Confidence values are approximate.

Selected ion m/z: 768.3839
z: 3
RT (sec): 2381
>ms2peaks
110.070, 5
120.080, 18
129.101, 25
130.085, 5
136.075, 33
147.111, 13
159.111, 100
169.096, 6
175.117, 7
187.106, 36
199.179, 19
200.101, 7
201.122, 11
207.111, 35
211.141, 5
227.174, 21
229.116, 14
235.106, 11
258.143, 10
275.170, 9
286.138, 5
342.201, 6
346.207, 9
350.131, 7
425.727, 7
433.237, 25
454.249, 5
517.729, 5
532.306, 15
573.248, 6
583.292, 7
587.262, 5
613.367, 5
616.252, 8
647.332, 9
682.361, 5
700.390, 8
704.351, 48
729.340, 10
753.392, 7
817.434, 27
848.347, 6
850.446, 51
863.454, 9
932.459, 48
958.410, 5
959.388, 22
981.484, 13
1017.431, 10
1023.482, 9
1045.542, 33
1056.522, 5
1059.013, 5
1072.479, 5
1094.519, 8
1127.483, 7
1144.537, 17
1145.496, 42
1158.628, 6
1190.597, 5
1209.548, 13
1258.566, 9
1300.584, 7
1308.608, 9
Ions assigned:
| m/z | ion |
|---|---|
| 147.111 | y1 +K |
| 275.170 | y2 +Q |
| 346.207 | y3 +A |
| 433.237 | y4 +S |
| 532.306 | y5 +V |
| 647.332 | y6 +D |
| 704.351 | y7 +G |
| 817.434 | y8 +L |
| 932.459 | y9 +D |
| 1045.542 | y10 +L |
| 1158.628 | y11 +I |
| 1059.013 | y19^2 |
| 187.106 | b2 +SV |
| 1017.431 | b9 |
| 1145.496 | b10 +Q |
| 573.248 | b10^2 |
| 1258.566 | b11 +I |
| 129.101 | y1-H2O |
| 130.085 | y1-NH3 |
| 258.143 | y2-NH3 |
| 169.096 | b2-H2O |
| 1127.483 | b10-H2O |
| 159.111 | a2 |
| 199.179 | int IL-CO |
| 200.101 | int AQ |
| 201.122 | int DI-CO |
| 227.174 | int IL |
| 229.116 | int DI |
| 286.138 | int DLG |
| 342.201 | int ILD |
Proposed peptide: SVN(+0.98)DIKDDEQILDLGDVSAQK (90%)
Precursor error: +5.3 ppm | Bond coverage: 13 of 20 | Residues whose order the peaks leave open: S1-V2, N3-E9

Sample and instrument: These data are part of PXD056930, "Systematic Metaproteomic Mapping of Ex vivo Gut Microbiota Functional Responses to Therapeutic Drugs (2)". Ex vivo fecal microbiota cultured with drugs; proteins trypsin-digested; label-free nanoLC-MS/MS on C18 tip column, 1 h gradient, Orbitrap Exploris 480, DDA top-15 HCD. The sample: organism: human gut metagenome; material: feces (ex vivo cultured gut microbiota). Cleavage enzyme: trypsin. Spectra were acquired by HCD fragmentation; the instrument was Orbitrap Exploris 480.